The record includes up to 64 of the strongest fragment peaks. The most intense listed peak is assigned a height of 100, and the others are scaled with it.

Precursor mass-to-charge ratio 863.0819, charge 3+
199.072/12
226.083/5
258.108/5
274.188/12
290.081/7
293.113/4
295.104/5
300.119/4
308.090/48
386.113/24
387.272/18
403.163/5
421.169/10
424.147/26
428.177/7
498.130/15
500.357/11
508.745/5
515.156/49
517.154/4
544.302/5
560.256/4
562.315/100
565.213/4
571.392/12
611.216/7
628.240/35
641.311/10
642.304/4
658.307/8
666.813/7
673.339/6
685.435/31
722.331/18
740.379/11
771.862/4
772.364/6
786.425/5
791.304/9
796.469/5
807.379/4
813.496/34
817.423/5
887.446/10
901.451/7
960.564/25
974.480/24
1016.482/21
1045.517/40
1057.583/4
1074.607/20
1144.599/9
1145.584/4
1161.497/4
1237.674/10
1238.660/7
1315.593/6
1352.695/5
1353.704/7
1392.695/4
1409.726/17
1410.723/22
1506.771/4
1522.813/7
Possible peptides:
#1 QNC(+57.02)ELYEQLGDYNFQNALLVR | 0.99
Elemental formula: C113H171N31O37S
Calculated mass: 2586.2173 Da
Explained intensity: 47%
Bond coverage: 12 of 20
Organism: Oryctolagus cuniculus
Peak labels: y2 274.188; y3 387.272; y4 500.357; y5 571.392; y6 685.435; y7 813.496; y8 960.564; y9 1074.607; y10 1237.674; y11 1352.695; y12 1409.726; y13 1522.813; y7-17 796.469; y9-17 1057.583; y12-17 1392.695; y14-17(2+) 817.423; b2-17 226.083; b3-17 386.113; b4-17 515.156; b5-17 628.240; b6-17 791.304; b9-17 1161.497; int(EQ) 258.108; int(C(+57.02)E) 290.081; int(YE) 293.113; int(C(+57.02)EL) 403.163; int(YEQ) 421.169; y11+i 1353.704; y12+i 1410.723

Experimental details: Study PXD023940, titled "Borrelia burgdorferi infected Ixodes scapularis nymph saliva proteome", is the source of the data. Sample details: organism: Ixodes scapularis; material: saliva. The peptides result from digestion with trypsin. Measured on Q Exactive.